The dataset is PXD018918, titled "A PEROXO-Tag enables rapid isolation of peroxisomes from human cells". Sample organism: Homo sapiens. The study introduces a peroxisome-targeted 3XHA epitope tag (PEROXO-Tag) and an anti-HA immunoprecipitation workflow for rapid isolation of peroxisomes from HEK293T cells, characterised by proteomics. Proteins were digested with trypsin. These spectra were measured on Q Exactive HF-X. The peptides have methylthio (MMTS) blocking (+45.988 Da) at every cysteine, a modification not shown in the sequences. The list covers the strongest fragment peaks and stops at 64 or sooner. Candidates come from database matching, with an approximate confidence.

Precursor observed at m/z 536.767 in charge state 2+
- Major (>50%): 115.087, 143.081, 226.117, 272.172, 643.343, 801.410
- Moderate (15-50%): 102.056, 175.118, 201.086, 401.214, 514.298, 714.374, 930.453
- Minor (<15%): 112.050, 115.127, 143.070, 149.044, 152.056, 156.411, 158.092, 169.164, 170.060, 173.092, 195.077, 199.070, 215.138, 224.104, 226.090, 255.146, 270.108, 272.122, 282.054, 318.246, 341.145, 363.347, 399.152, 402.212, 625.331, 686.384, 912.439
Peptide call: AAESAEIEPR
Confidence: 0.99
Mods: none
Chemical formula: C44H73N13O18
Theoretical neutral mass: 1071.5197 Da
Explained intensity: 74%
Bonds covered: 8 of 9
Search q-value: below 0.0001
Source protein: E3 ubiquitin-protein ligase RAD18 (RAD18, Q9NS91)
Organism: Homo sapiens
Order not fixed by the main ion series: none
Ion assignments: y2 272.17; y7 801.41; a2 115.09; b2 143.08; y5 643.34; y4 514.30; y6 714.37; y8 930.45; immonium E 102.06; y3 401.21; internal-AE 201.09; y1 175.12; y2-NH3 255.15; y8-H2O 912.44; b4-H2O 341.15; b3 272.12; y5-H2O 625.33; y1-NH3 158.09; internal-AE-CO 173.09